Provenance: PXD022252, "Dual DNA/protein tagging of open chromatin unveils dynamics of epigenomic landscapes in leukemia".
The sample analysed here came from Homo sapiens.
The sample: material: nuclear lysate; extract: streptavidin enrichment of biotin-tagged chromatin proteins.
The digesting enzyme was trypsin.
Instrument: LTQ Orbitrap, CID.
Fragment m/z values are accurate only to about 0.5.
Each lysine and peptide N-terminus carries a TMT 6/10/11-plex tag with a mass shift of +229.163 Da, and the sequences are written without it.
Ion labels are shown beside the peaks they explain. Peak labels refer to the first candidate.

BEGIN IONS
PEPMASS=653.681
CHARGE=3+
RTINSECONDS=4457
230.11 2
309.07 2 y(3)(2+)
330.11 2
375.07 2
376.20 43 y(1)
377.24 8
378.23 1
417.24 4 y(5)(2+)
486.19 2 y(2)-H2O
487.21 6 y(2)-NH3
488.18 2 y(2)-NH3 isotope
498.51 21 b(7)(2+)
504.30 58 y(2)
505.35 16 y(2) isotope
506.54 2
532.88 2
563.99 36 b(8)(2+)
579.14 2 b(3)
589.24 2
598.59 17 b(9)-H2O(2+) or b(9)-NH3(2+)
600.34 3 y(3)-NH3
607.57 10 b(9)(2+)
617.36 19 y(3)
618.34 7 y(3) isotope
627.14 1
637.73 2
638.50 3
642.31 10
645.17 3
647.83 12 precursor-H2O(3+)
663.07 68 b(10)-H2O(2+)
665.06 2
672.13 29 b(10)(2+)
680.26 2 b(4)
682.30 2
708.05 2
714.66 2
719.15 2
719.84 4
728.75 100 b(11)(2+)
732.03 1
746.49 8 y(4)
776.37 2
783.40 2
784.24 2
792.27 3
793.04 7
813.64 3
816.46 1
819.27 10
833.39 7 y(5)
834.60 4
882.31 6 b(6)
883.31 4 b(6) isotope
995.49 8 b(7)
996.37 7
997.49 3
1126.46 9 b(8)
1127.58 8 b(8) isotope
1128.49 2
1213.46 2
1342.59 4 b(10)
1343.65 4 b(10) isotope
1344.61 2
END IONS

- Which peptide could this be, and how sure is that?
  1. FMATSDLMSELQK [99%]